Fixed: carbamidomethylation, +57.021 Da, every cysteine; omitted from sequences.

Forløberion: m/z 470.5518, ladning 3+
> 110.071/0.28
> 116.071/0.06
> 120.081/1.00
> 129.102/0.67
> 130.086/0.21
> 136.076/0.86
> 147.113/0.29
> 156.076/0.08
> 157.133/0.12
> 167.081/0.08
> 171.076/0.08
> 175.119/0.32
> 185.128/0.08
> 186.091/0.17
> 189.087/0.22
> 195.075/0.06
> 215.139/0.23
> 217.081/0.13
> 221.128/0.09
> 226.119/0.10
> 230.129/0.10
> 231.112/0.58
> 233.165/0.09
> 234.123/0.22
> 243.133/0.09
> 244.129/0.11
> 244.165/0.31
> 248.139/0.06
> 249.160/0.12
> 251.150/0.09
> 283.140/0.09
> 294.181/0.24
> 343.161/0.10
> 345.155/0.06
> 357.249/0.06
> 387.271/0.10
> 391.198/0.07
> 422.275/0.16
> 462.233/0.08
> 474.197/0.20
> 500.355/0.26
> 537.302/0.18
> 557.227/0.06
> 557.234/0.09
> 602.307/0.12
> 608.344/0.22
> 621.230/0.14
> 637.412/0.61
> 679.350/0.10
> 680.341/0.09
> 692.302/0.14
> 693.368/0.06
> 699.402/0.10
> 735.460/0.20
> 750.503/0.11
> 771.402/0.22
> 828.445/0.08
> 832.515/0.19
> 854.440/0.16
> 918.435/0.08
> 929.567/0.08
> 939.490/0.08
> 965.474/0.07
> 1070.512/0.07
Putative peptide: QFSEM(ox)YADKFK - very strong, 99%
Modified residues: oxidation on M5; Elemental formula: C64H92N14O20S; Monoisotopic mass: 1408.6333 Da; Explained intensity: 43%; Bonds covered: 7 of 10; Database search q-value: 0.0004; Measured neutral mass: 1408.634 Da; Stretches of unproven order: Q1-E4
Identified fragments:
147.113 → y1
294.181 → y2
422.275 → y3
537.302 → y4
608.344 → y5
771.402 → y6
918.435 → y7
129.102 → y1-H2O
130.086 → y1-NH3
854.440 → y7-CH4SO
1070.512 → y9-CH4SO
345.155 → b3-H2O
474.197 → b4-H2O
621.230 → b5-H2O
248.139 → a2
391.198 → int DKF
462.233 → int ADKF
120.081 → Imm-F
136.076 → Imm-Y

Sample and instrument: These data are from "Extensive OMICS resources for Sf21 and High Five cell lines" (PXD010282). Species listed for the study: Spodoptera frugiperda and Trichoplusia ni. Sample details: strain: Sf21; material: cells; extract: tryptic peptides, high pH reversed-phase prefractionated; method: MaxQuant Andromeda peak list, HCD FTMS. Digestion enzyme: trypsin. The software merged each recognised isotope cluster into one peak at charge 1.